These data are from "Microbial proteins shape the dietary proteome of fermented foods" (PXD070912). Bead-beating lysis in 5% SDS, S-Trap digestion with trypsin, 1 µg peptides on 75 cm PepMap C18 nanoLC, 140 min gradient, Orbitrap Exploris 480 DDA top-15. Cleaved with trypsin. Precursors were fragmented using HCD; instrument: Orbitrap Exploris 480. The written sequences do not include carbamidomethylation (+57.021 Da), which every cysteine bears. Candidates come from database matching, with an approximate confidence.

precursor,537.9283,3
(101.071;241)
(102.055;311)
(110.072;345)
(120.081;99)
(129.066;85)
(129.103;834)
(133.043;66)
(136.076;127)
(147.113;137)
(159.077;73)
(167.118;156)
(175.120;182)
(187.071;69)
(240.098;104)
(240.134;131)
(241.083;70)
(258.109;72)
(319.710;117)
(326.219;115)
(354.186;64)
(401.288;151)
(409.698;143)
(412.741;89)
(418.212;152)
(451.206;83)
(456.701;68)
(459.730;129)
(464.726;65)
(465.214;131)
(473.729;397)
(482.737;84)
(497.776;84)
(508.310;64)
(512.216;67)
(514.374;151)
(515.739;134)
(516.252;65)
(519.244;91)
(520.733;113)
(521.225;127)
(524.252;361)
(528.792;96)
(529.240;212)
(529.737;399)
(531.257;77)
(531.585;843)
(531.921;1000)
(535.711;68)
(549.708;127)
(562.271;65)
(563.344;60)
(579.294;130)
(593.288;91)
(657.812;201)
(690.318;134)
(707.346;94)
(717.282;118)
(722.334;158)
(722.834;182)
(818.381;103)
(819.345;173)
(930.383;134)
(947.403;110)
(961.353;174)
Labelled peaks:
175.120	y1 +R
401.288	y3 +LI
514.374	y4 +I
326.219	y5²⁺ +H
717.282	b7
961.353	b9 +ED
549.708	b10²⁺ +H
531.921	precursor-H2O³⁺
102.055	imm E
110.072	imm H
Proposed peptides:
  RGEDGSDEDHILIR - probable
PTMs: none
Elemental formula: C65H106N22O26
Monoisotopic mass: 1610.7649 Da
Error: -1.1 ppm
Backbone bonds with an ion: 5 of 13
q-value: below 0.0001
Neutral mass: 1610.763 Da
Order taken from the database: R1-D7, E8-D9